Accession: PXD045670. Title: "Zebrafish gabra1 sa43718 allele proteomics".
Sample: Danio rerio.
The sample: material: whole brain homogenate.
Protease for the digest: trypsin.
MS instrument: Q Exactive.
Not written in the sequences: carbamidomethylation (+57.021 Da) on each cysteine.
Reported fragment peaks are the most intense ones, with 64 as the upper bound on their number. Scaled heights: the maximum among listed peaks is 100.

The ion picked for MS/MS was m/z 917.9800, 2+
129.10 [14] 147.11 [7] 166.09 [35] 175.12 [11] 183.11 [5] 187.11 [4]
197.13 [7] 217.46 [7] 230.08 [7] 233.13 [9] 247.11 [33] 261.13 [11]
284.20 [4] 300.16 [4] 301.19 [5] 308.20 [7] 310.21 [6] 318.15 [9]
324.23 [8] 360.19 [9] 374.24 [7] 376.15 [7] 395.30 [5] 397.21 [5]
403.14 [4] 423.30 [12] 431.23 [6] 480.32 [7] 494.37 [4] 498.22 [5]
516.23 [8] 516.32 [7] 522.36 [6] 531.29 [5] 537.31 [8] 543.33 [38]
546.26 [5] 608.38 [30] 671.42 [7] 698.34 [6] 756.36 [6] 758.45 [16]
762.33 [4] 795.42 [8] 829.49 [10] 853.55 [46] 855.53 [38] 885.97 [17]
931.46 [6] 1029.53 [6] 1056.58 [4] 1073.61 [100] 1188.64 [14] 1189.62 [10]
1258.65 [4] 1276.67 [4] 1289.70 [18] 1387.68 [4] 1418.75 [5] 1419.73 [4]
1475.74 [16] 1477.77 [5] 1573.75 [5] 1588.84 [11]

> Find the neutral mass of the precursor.
Mass (neutral) 1833.945 Da, computed as (m/z − 1.00728) × 2.

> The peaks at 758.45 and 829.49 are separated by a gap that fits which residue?
The two peaks differ by 71.04; this matches alanine (A), residue mass 71.04.

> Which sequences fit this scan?
  VM[Oxidation]LGETDPFASKPGTIR (90%)

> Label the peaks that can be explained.
y1+: 175.12
y5+: 543.33
y6+: 671.42
y7+: 758.45
y8+: 829.49
y10+: 1073.61
y10++: 537.31
y11+: 1188.64
y12+: 1289.70
y13+: 1418.75
y14+: 1475.74
y15+: 1588.84
b2+: 247.11
b3+: 360.19
b5+: 546.26
b7+: 762.33
y10-NH3+: 1056.58
b2-CH4SO+: 183.11
b7-CH4SO+: 698.34
prec-CH4SO++: 885.97
int M[Oxidation]L-CO: 233.13
int M[Oxidation]L: 261.13
int LGE: 300.16
int M[Oxidation]LG: 318.15
int GETD: 403.14
int PFASK: 531.29

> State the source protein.
Nucleoside diphosphate kinase (nme2b.2, Q7SXL4), residues 90 to 106.

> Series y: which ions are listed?
y1, y5, y6, y7, y8, y10, y11, y12, y13, y14 and y15.

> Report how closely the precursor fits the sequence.
+8.7 ppm, based on a calculated m/z of 917.9720.